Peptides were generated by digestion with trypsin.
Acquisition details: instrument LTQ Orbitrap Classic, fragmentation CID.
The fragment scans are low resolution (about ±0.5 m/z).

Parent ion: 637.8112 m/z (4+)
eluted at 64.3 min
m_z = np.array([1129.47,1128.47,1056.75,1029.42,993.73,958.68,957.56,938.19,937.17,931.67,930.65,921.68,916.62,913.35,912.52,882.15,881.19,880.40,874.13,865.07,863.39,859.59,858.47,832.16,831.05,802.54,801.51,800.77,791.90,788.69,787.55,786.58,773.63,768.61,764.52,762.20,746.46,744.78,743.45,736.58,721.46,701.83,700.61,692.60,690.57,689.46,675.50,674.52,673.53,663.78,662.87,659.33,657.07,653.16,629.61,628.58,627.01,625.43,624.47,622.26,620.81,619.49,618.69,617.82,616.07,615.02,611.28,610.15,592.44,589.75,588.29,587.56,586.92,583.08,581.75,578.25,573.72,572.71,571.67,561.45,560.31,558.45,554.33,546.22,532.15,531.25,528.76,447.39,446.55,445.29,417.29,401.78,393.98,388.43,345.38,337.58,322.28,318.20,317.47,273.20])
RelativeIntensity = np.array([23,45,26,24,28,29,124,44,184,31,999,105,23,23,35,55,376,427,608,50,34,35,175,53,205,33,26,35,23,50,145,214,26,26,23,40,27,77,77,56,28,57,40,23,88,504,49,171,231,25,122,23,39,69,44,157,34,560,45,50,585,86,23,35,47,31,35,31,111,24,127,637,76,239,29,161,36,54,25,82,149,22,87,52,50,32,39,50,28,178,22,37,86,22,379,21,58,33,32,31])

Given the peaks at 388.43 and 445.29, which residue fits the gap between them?
The distance between the peaks is 56.86, which fits the residue mass of glycine (G), 57.02.

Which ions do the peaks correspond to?
y7++ (345.38) | y4 (388.43) | y5 (445.29) | y6 (592.44) | b13++ (662.87) | y7 (689.46) | y7 13C (690.57) | y8 (802.54) | b16++ (874.13) | b17-H2O++ (921.68) | y9 or b17++ (930.65)

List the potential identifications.
IGAGDVTTDQQHTM[Oxidation]FQLPFGAAAR
Chance of being right: 0.99

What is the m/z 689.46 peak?
It is y7 at m/z 689.46: the last 7 residues (PFGAAAR), charge 1+.

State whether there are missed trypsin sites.
The peptide contains none.

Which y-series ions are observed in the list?
y4, y5, y6, y7 and y8.

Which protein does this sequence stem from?
Porin family protein (DW011_12395, A0A0P0FET4), residues 92 to 115.